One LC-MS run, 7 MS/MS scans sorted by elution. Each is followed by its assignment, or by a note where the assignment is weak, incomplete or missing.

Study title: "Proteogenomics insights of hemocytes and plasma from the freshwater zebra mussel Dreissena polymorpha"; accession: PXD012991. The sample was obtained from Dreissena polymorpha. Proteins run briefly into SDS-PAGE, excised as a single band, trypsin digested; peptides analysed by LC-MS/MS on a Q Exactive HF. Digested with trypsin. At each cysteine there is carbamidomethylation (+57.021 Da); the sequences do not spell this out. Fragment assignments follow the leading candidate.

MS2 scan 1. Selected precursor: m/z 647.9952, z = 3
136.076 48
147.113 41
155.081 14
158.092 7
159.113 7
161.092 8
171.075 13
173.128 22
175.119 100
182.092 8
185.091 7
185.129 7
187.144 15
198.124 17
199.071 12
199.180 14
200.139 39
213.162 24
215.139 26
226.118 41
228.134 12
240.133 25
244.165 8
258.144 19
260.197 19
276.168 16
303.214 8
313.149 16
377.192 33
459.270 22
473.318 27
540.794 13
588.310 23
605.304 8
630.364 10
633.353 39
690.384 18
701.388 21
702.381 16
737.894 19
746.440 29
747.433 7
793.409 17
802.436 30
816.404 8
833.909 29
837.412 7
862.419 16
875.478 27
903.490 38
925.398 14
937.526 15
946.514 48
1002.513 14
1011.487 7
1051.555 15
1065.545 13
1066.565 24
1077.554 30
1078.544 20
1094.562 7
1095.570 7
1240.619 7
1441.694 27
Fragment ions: y1 +R 175.119 | y4 +NGL 459.270 | y5 +E 588.310 | y6 +L 701.388 | y7 +T 802.436 | y8 +T 903.490 | b8 925.398 | y1-NH3 158.092 | b2-H2O 199.071
First choice: ESVNHETQITTLENGLR selected as M+1
Confidence: strong, 90%
Calculated monoisotopic mass: 1939.9599 Da | Explained intensity: 21% | Backbone bonds with an ion: 7 of 16 | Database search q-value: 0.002 | Organism: Dreissena polymorpha

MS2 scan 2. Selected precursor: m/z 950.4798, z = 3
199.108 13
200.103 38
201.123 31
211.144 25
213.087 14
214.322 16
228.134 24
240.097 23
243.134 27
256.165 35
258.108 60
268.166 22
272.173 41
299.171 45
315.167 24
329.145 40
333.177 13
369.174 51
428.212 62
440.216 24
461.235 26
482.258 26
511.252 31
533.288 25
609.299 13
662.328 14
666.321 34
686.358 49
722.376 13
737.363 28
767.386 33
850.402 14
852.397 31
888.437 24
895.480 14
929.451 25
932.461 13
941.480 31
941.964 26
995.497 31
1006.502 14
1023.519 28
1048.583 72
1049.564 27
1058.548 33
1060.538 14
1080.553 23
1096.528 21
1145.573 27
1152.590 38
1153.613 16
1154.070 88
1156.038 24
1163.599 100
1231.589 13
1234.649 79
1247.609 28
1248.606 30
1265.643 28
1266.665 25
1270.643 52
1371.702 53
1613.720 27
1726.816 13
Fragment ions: y3 +EGK 333.177 | y5 +TV 533.288 | y6 +E 662.328 | y9 +YGI 995.497 | y11 +HD 1247.609 | y15 1613.720 | y16 +L 1726.816 | y22²⁺ 1154.070 | b3 +VAQ 299.171 | b4 +E 428.212 | y3-H2O 315.167 | y21-H2O²⁺ 1096.528 | y22-NH3²⁺ 1145.573 | int. LGG 228.134 | int. IPG 268.166 | int. AQE 329.145 | int. PGVD 369.174 | int. PGVDI 482.258 | y11+i 1248.606
First choice: VAQEIPGVDIVLGGHDHDYGIETVEGK selected as M+2
Confidence: strong, 90%
Calculated monoisotopic mass: 2846.4087 Da | Explained intensity: 31% | Backbone bonds with an ion: 10 of 26 | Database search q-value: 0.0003 | Organism: Dreissena polymorpha

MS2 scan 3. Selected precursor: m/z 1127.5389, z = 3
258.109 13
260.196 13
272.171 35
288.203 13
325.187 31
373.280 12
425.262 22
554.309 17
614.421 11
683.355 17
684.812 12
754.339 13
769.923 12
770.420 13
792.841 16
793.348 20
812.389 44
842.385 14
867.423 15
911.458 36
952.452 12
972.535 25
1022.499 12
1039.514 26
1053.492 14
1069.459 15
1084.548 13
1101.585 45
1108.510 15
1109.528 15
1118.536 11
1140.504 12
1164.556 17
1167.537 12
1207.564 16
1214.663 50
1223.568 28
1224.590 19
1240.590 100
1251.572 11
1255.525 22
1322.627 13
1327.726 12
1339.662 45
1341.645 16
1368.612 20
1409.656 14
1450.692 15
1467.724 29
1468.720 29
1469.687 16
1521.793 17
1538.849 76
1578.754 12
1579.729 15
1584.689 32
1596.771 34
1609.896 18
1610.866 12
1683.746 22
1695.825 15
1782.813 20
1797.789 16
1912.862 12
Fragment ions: y2 +LR 288.203 | y3 +H 425.262 | y4 +E 554.309 | y5 +E 683.355 | y6 +E 812.389 | y7 +V 911.458 | y8 +Q 1039.514 | y10 +NS 1240.590 | y11 +V 1339.662 | y12 +Q 1467.724 | y13 +E 1596.771 | y14 +V 1695.825 | b9 1069.459 | b10 +A 1140.504 | b11 +D 1255.525 | b12 +I 1368.612 | b12²⁺ 684.812 | b14 +TD 1584.689 | b14²⁺ 792.841 | b15 +V 1683.746 | b15²⁺ 842.385 | b16 +V 1782.813 | y8-NH3 1022.499 | y9-NH3 1109.528 | y10-NH3 1223.568 | y11-NH3 1322.627 | y12-NH3 1450.692 | y13-H2O 1578.754 | y13-NH3 1579.729 | int. EQ 258.109 | b14²⁺+i 793.348 | y12+i 1468.720
First choice: GEECELLTHADITDVVEQVNSQVEEEHLR selected as M+2
Confidence: very strong, 99%
Calculated monoisotopic mass: 3377.5681 Da | Explained intensity: 55% | Backbone bonds with an ion: 17 of 28 | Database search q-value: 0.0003 | Organism: Dreissena polymorpha

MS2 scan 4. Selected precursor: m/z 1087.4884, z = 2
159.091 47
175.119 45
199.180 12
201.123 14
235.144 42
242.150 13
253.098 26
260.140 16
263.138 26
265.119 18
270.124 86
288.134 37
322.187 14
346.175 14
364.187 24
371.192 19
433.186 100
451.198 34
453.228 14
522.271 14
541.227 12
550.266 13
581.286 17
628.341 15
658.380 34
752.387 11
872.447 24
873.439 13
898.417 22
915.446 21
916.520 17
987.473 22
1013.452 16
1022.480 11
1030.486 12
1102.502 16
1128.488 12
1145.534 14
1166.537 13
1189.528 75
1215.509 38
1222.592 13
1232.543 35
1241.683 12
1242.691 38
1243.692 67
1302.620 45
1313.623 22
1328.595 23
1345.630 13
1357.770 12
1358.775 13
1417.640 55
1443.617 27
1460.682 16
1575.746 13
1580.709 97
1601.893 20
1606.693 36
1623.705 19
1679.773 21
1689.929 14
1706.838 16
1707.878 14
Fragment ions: y6 658.380 | y10 1166.537 | y11 +F 1313.623 | b2 +LQ 242.150 | b3 +Q[Deamidated] 371.192
First choice: LQQ[Deamidated]CCAVFDFMDPVSDLK
Confidence: weak, 40%

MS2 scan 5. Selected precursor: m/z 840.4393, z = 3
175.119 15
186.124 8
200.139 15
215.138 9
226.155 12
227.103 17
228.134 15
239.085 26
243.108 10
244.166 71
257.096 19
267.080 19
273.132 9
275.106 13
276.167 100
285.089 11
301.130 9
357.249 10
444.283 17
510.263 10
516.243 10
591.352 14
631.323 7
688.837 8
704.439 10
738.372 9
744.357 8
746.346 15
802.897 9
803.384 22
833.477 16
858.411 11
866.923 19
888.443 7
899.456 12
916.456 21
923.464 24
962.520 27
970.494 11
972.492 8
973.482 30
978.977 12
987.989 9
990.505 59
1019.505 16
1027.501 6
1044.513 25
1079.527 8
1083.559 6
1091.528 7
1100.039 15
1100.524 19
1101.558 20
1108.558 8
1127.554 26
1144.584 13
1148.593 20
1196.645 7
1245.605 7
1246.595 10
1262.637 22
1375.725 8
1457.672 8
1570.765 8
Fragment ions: -
First choice: unknown

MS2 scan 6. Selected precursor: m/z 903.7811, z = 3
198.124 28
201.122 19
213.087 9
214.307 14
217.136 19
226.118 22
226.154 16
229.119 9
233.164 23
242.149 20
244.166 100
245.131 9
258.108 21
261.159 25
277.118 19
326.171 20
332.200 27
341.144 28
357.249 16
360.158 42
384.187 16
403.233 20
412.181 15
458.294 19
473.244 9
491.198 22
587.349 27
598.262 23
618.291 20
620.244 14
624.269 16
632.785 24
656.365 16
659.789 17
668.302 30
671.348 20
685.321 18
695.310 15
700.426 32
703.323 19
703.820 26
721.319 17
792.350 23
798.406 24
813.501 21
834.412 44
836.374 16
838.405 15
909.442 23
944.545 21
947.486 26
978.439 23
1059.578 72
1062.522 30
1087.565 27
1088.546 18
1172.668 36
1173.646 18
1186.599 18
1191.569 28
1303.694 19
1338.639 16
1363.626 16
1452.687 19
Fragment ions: y2 +PK 244.166 | y3 +L 357.249 | y4 +T 458.294 | y5 +E 587.349 | y6 +L 700.426 | y7 +I 813.501 | y8 +M 944.545 | y9 +D 1059.578 | y10 +I 1172.668 | y11 +M 1303.694 | b10²⁺ 632.785 | b11²⁺ +A 668.302 | b12²⁺ +A 703.820 | y2-H2O 226.154 | b2-NH3 226.118 | b3-NH3 341.144 | b4-NH3 412.181 | b5-NH3 598.262 | b10-NH3²⁺ 624.269 | b11-NH3²⁺ 659.789 | b12-NH3²⁺ 695.310 | int. ADA 258.108 | int. MID 360.158 | int. IDMI 473.244 | int. MIDM 491.198
First choice: [Carbamyl]-KADAWKDYQDAAMIDMILETLPK
Confidence: moderate, 70%
Not ruled out: K[Carbamyl]ADAWKDYQDAAMIDMILETLPK [very weak, 15%]
Localization is not certain.
Organism: Dreissena polymorpha

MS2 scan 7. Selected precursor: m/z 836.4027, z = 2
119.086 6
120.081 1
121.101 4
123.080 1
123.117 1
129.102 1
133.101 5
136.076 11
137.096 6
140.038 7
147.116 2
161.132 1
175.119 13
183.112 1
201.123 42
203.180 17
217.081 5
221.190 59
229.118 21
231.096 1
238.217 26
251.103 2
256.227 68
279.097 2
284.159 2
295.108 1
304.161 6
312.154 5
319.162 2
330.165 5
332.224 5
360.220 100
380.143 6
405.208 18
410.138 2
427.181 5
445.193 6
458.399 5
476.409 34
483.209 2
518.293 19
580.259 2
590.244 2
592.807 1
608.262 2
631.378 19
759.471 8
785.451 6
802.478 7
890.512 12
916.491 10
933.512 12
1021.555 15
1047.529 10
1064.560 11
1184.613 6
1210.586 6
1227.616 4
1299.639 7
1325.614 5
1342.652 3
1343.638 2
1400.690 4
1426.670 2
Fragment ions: y1 +R 175.119 | y2 +E 304.161 | y3 +T 405.208 | y4 +L 518.293 | y5 +I 631.378 | y6 +K[Carbamyl] 802.478 | y7 +M 933.512 | y8 +M 1064.560 | y9 +Y 1227.616 | y10 +D 1342.652 | b2 +DL 229.118 | b3 +T 330.165 | b4 +D 445.193 | b5 +Y 608.262 | y6-NH3 785.451 | y7-NH3 916.491 | y8-NH3 1047.529 | y9-NH3 1210.586 | y10-NH3 1325.614 | y11-NH3 1426.670 | b3-H2O 312.154 | b4-H2O 427.181 | b5-H2O 590.244 | a2 201.123 | a5 580.259 | int. TDY 380.143 | int. DYM 410.138 | immonium Y 136.076
First choice: DLTDYMMK[Carbamyl]ILTER
Confidence: strong, 90%
Calculated monoisotopic mass: 1670.8008 Da | Explained intensity: 38% | Backbone bonds with an ion: 11 of 12 | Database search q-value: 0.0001